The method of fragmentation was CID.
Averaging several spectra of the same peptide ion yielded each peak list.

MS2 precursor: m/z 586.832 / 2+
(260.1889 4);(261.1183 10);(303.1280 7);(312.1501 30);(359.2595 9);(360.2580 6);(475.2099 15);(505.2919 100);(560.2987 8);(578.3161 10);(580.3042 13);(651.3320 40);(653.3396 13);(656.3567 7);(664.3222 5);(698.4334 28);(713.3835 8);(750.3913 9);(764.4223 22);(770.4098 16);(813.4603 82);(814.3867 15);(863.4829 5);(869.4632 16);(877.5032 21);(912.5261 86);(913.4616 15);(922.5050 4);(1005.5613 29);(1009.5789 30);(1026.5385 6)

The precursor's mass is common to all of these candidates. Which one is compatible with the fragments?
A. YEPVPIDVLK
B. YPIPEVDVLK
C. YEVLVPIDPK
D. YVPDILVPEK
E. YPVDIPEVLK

E; YPVDIPEVLK. Matched b and y ions by option: 7 for A, 9 for B, 3 for C, 6 for D and 12 for E.

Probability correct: 0.99
Identified fragments: [(260.1889, "y_2"), (359.2595, "y_3"), (698.4334, "y_6"), (813.4603, "y_7"), (912.5261, "y_8"), (1009.5789, "y_9"), (505.2919, "y_9++"), (261.1183, "b_2"), (475.2099, "b_4"), (814.3867, "b_7"), (913.4616, "b_8"), (1026.5385, "b_9"), (578.3161, "prec-NH3++"), (312.1501, "int(PVD)"), (651.3320, "int(PVDIPE)")]